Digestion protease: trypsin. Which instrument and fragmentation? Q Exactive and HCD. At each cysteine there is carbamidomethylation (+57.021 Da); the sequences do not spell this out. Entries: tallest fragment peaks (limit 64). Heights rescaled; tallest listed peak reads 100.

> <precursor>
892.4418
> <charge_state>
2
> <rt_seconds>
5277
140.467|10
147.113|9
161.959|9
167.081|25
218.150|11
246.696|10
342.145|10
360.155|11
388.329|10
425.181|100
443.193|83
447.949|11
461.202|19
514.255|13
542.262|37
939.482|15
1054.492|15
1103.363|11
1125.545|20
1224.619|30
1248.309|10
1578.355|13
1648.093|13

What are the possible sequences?
(pyro)-QFTTVVADTGDFSTLAK 0.99

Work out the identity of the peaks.
147.113 y1 | 218.150 y2 | 939.482 y9 | 1125.545 y11 | 1224.619 y12 | 360.155 b3 | 461.202 b4 | 342.145 b3-H2O | 443.193 b4-H2O | 542.262 b5-H2O